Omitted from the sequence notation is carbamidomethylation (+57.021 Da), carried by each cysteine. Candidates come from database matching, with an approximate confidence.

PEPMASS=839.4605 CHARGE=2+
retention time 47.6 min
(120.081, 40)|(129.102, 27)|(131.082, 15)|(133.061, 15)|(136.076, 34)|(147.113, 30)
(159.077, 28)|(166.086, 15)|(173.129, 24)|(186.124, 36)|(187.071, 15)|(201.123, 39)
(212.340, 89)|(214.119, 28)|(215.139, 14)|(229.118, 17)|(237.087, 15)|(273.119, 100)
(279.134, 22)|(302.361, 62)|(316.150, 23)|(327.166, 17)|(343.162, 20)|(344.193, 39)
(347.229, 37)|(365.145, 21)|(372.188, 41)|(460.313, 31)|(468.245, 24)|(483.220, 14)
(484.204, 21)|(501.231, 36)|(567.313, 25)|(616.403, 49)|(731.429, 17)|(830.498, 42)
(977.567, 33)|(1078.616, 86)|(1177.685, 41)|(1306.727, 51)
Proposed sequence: SANVEVTFVDGVITVK
Match probability: 99%
PTMs: none
Formula: C75H124N18O25
Mass error: +4.7 ppm
Share of listed intensity explained: 72%
Bonds covered: 12 of 15
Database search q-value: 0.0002
Protein match: Large ribosomal subunit protein uL6 (rplF, Q5ZYM8)
Position in protein: 12-27
Neutral mass: 1676.906 Da
Specificity: one end was not made by the enzyme
Fragment matches:
| m/z | ion |
|---|---|
| 147.113 | y1 |
| 347.229 | y3 |
| 460.313 | y4 |
| 616.403 | y6 |
| 731.429 | y7 |
| 830.498 | y8 |
| 977.567 | y9 |
| 1078.616 | y10 |
| 1177.685 | y11 |
| 1306.727 | y12 |
| 159.077 | b2 |
| 273.119 | b3 |
| 372.188 | b4 |
| 501.231 | b5 |
| 129.102 | y1-18 |
| 483.220 | b5-18 |
| 484.204 | b5-17 |
| 131.082 | a2 |
| 344.193 | a4 |
| 173.129 | internal VT-28 |
| 186.124 | internal NV-28 |
| 201.123 | internal VT |
| 214.119 | internal NV |
| 215.139 | internal IT |
| 229.118 | internal VE |
| 343.162 | internal NVE |
| 120.081 | Imm-F |

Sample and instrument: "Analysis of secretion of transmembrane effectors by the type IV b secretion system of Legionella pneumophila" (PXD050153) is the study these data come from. In terms of species, the sample is from Legionella pneumophila. Protease: trypsin. Fragmentation was carried out by HCD, with Q Exactive as the instrument.